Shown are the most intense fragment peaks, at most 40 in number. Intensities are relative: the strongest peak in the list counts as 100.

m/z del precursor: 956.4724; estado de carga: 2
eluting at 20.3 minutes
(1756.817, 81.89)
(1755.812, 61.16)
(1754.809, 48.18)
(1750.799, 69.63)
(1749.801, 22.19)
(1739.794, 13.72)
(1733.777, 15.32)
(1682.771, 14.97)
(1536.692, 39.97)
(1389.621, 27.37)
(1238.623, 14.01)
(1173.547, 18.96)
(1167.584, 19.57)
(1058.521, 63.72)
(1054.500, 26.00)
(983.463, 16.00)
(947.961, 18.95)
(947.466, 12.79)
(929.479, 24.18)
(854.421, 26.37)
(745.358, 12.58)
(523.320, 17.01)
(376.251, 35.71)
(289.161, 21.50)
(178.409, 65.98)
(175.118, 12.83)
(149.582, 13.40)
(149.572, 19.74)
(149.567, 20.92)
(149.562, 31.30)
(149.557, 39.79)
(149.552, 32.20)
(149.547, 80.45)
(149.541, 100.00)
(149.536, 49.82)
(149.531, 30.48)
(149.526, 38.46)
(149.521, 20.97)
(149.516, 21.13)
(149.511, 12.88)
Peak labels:
- 175.118: y1 +R
- 289.161: y2 +N
- 745.358: y6
- 929.479: y8 +AL
- 1058.521: y9 +E
- 1173.547: y10 +D
- 1389.621: y12 +SE
- 1536.692: y13 +F
- 376.251: b1 +(tmtpro)-A
- 523.320: b2 +F
- 854.421: b5 +SED
- 983.463: b6 +E
- 1054.500: b7 +A
- 1167.584: b8 +L
- 1238.623: b9 +A
- 947.466: p-H2O 2+
- 947.961: p-NH3 2+
Sequence: (tmtpro)-AFSEDEALAQQENR (99%)
PTMs: a TMTpro tag on the N-terminus | Calculated mass: 1910.9295 Da | Intensity explained: 31% | Bonds covered: 10 of 13 | Taxon: Homo sapiens | Observed mass: 1910.930 Da | Order not shown by the fragments: S3-E4, Q10-E12

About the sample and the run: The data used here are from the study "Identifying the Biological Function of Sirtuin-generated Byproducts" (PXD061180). Sample origin: Homo sapiens. Sample details: strain: HCT116; material: cell lysate; extract: soluble fraction after 48-58 °C heat gradient; multiplexed treatments: water control, O-acetyl-ADP-ribose, ADP-ribose, nicotinamide, NAD, AMP (1 mM each). enzyme=trypsin. MS2 spectra: HCD, acquired on Orbitrap Fusion Lumos.